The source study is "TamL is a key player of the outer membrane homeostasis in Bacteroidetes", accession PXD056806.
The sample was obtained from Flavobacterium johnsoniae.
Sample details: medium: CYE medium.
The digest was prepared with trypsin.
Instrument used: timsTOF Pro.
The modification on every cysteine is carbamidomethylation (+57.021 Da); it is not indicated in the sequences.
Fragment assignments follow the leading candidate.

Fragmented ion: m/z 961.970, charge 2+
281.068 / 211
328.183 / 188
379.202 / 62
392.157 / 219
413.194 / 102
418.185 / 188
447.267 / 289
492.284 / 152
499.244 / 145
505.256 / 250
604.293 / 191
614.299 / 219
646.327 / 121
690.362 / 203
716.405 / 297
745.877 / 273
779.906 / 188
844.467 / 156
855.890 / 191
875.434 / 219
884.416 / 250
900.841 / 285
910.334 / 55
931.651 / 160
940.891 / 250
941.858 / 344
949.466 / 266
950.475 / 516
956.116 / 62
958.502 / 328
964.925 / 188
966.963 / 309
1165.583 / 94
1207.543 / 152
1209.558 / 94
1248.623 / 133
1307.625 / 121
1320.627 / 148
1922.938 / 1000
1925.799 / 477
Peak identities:
328.183	b_3+
499.244	y_5-H2O+
604.293	y_6+
716.405	b_6+
855.890	y_15++
949.466	y_9+
1207.543	y_11+
1320.627	y_12+
1922.938	precursor+
Proposed sequence: LVDFQIQ(+0.98)EPTFSPDGTK [80%]
Observed mass: 1921.925 Da